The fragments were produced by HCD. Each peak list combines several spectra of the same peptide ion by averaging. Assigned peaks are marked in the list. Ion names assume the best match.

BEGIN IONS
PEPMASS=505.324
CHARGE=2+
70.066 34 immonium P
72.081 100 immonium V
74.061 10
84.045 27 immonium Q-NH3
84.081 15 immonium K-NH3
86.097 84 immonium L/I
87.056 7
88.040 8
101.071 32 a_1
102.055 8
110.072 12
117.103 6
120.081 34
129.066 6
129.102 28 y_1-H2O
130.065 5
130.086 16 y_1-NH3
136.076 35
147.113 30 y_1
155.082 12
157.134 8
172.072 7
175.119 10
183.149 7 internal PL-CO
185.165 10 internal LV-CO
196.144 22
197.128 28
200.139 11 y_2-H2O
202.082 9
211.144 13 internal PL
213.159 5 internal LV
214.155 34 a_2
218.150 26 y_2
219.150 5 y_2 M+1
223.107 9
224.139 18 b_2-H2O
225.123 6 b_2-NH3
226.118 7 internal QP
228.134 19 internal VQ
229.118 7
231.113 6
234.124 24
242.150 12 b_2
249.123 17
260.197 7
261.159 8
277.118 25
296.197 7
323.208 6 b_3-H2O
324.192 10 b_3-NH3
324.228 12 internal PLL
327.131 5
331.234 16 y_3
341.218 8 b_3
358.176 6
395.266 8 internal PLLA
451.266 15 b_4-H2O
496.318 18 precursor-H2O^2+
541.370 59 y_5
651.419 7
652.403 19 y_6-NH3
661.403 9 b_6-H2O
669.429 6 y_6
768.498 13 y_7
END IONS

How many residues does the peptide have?
9 residues in total.

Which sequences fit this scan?
QLVQPLLAK
How sure: secure

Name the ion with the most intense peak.
Ion: immonium V. m/z: 72.081. Corresponds to the immonium ion of valine.

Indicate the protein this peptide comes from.
Molybdopterin molybdenumtransferase (moeA, P12281), residues 310 to 318.

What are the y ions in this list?
y1, y2, y3, y5, y6 and y7.

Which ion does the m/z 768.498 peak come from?
m/z 768.498, ion y_7, the last 7 residues (VQPLLAK), charge 1+.